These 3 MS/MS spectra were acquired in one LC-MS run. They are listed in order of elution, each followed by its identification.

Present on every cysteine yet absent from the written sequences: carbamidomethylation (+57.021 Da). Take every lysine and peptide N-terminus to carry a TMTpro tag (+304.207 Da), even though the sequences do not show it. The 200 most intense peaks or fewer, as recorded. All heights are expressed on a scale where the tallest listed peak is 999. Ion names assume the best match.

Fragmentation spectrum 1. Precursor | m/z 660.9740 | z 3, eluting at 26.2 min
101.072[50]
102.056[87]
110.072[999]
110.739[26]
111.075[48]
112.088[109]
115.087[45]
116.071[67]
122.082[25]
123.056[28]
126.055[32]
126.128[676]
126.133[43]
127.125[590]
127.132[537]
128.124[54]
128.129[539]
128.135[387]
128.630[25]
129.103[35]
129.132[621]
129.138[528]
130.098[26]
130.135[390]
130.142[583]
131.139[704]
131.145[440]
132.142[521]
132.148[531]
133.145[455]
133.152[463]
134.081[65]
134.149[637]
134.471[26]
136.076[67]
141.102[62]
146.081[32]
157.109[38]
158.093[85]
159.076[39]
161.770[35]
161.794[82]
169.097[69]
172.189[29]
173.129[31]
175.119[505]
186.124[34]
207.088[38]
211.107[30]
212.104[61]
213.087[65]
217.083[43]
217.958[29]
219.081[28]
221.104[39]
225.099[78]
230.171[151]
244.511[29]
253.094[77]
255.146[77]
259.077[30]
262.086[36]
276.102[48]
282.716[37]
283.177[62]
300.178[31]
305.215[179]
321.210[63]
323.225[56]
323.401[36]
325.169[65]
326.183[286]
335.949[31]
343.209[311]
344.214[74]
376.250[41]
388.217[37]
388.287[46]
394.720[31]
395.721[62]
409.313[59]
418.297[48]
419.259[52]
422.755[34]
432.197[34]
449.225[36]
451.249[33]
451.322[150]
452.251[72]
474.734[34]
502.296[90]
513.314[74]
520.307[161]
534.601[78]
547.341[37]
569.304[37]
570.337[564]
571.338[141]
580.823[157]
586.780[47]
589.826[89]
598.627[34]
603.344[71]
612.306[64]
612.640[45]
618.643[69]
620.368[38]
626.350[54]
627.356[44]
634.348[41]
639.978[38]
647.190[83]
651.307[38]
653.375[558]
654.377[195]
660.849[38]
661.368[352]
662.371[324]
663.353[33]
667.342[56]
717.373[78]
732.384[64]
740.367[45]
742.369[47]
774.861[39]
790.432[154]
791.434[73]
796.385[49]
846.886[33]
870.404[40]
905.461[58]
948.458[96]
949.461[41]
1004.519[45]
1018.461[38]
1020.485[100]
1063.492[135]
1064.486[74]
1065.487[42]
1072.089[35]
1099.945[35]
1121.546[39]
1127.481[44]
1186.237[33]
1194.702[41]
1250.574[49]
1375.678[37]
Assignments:
175.119  y1+
343.209  y3+
513.314  y5+
570.337  y6+
717.373  y7+
419.259  b2+
520.307  b3+
667.342  b4+
796.385  b5+
1127.481  b8+
157.109  y1-H2O+
158.093  y1-NH3+
326.183  y3-NH3+
653.375  y7-CH4SO+
790.432  y8-CH4SO+
905.461  y9-CH4SO+
1020.485  y10-CH4SO+
1250.574  y12-CH4SO+
502.296  b3-H2O+
603.344  b4-CH4SO+
732.384  b5-CH4SO+
948.458  b7-CH4SO+
1063.492  b8-CH4SO+
262.086  M(+15.99)GG internal
102.056  imm E
110.072  imm H
112.088  imm R-NH3
305.215  intact tag
126.128  reporter
126.133  reporter
127.125  reporter
127.132  reporter
128.124  reporter
128.129  reporter
128.135  reporter
129.132  reporter
129.138  reporter
130.135  reporter
130.142  reporter
131.139  reporter
131.145  reporter
132.142  reporter
132.148  reporter
133.145  reporter
133.152  reporter
134.149  reporter
111.075  imm H M+1
344.214  y3+ M+1
571.338  y6+ M+1
654.377  y7-CH4SO+ M+1
791.434  y8-CH4SO+ M+1
949.461  b7-CH4SO+ M+1
1064.486  b8-CH4SO+ M+1
1065.487  b8-CH4SO+ M+2
Putative IDs: {"GGTM(+15.99)ETDDHM(+15.99)GGIPAR": "99%"}
Molecular formula: C73[13C]7H130N22[15N]2O30S2
Calculated mass: 1979.9002 Da

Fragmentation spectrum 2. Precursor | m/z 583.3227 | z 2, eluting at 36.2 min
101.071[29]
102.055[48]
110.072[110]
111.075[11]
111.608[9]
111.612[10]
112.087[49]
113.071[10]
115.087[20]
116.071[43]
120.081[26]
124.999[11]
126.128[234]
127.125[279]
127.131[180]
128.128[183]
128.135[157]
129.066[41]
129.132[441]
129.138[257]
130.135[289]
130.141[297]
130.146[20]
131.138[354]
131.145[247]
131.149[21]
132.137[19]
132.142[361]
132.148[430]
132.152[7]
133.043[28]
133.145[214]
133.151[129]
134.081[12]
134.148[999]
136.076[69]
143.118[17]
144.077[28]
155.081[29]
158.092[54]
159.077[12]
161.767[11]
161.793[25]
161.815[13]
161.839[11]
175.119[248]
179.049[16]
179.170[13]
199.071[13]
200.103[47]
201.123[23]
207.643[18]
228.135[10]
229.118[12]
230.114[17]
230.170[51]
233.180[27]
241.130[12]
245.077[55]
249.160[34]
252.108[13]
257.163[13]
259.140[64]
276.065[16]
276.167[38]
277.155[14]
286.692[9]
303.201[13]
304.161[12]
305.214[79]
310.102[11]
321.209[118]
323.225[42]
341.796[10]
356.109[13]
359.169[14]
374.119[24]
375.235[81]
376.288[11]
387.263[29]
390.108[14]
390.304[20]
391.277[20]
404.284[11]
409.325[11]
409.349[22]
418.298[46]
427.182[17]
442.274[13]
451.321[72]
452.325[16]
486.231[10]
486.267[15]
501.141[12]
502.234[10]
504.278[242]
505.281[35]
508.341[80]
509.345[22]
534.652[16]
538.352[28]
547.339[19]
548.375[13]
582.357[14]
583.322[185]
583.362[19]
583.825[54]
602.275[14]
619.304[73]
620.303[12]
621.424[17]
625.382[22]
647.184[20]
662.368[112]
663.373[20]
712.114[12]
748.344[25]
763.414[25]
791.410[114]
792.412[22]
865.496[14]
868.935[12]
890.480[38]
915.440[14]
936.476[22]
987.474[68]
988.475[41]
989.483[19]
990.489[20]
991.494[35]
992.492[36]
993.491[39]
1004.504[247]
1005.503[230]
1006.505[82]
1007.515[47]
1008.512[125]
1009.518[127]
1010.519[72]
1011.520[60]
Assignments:
175.119  y1+
276.167  y2+
375.235  y3+
504.278  y4+
619.304  y5+
748.344  y6+
418.298  b1+
547.339  b2+
662.368  b3+
791.410  b4+
890.480  b5+
158.092  y1-NH3+
259.140  y2-NH3+
486.267  y4-H2O+
602.275  y5-NH3+
390.304  a1+
763.414  a4+
583.322  precursor++
356.109  EDE-H2O internal
374.119  EDE internal
102.055  imm E
112.087  imm R-NH3
305.214  intact tag
126.128  reporter
127.125  reporter
127.131  reporter
128.128  reporter
128.135  reporter
129.132  reporter
129.138  reporter
130.135  reporter
130.141  reporter
130.146  reporter
131.138  reporter
131.145  reporter
131.149  reporter
132.137  reporter
132.142  reporter
132.148  reporter
132.152  reporter
133.145  reporter
133.151  reporter
134.148  reporter
505.281  y4+ M+1
583.825  precursor++ M+1
620.303  y5+ M+1
663.373  b3+ M+1
792.412  b4+ M+1
Putative IDs: {"IEDEVTR": "95%"}
Molecular formula: C43[13C]7H85N11[15N]2O18
Calculated mass: 1164.6311 Da

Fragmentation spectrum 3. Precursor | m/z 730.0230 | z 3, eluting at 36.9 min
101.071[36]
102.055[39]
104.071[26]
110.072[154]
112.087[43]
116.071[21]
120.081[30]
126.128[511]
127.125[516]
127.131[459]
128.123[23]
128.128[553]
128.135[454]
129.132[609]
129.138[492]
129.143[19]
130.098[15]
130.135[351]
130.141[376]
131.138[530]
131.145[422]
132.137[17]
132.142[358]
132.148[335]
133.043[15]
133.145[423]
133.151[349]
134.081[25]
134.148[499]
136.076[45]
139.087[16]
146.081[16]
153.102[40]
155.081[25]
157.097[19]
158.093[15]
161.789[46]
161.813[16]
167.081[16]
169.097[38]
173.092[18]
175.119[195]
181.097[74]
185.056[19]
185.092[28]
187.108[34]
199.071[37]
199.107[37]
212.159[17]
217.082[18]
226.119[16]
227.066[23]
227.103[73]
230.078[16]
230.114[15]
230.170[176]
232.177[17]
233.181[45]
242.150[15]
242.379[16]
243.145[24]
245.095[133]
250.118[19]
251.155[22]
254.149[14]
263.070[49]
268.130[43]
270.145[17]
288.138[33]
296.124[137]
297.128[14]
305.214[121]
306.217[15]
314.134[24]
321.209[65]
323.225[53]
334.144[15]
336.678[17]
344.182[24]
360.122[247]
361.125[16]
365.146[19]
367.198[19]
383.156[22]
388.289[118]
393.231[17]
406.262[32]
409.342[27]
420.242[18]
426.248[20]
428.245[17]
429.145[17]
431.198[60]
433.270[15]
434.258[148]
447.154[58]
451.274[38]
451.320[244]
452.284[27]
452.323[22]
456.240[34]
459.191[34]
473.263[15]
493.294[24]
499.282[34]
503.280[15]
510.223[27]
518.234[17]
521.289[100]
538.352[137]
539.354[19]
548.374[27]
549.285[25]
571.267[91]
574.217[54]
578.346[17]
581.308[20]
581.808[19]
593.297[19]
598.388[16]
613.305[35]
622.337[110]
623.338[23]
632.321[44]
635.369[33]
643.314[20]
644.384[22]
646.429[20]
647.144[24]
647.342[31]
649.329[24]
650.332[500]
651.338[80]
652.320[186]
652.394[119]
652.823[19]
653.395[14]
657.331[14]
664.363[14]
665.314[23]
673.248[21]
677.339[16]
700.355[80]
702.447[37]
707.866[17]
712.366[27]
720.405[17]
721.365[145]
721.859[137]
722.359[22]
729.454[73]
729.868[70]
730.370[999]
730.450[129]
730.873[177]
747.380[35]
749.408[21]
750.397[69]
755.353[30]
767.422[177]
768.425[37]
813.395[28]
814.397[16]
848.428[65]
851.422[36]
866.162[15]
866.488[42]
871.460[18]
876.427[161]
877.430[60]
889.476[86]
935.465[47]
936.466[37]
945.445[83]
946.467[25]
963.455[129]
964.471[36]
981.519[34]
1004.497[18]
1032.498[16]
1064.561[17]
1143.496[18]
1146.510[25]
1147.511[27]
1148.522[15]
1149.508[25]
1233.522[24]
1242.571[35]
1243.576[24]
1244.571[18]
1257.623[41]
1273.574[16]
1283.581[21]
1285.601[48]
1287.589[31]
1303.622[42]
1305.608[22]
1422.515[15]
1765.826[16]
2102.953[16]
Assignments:
451.320  y1+
538.352  y2+
652.394  y3+
767.422  y4+
866.488  y5+
981.519  y6+
613.305  y8++
434.258  b1+
521.289  b2+
650.332  b3+
747.380  b4+
876.427  b5+
963.455  b6+
635.369  y3-NH3+
749.408  y4-H2O+
750.397  y4-NH3+
1064.561  y7-CH4SO+
581.308  y8-CH4SO++
503.280  b2-H2O+
632.321  b3-H2O+
945.445  b6-H2O+
406.262  a1+
493.294  a2+
622.337  a3+
848.428  a5+
935.465  a6+
296.124  SEP-H2O internal
314.134  SEP internal
360.122  PM(+15.99)D internal
447.154  SPM(+15.99)D internal
459.191  PM(+15.99)DV internal
574.217  PM(+15.99)DVD internal
673.248  PESPM(+15.99)D internal
102.055  imm E
305.214  intact tag
126.128  reporter
127.125  reporter
127.131  reporter
128.123  reporter
128.128  reporter
128.135  reporter
129.132  reporter
129.138  reporter
129.143  reporter
130.135  reporter
130.141  reporter
131.138  reporter
131.145  reporter
132.137  reporter
132.142  reporter
132.148  reporter
133.145  reporter
133.151  reporter
134.148  reporter
297.128  SEP-H2O internal M+1
306.217  intact tag M+1
361.125  PM(+15.99)D internal M+1
452.323  y1+ M+1
539.354  y2+ M+1
581.808  y8-CH4SO++ M+1
623.338  a3+ M+1
651.338  b3+ M+1
653.395  y3+ M+1
768.425  y4+ M+1
877.430  b5+ M+1
936.466  a6+ M+1
Putative IDs: {"ESEPESPM(+15.99)DVDNSK": "99%"}
Molecular formula: C78[13C]14H148N18[15N]4O36S
Calculated mass: 2187.0498 Da
Protein match: Poly(ADP-ribose) glycohydrolase (PARG, Q86W56)

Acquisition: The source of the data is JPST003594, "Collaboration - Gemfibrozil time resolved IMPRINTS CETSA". The sample originates from Homo sapiens. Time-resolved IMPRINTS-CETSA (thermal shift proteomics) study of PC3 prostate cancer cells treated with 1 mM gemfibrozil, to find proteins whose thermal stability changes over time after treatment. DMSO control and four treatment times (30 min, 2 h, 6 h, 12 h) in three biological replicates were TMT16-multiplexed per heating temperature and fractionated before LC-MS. The sample: strain: PC3; fraction: 18. Peptides were generated by digestion with trypsin. Instrument = Q Exactive; fragmentation = HCD.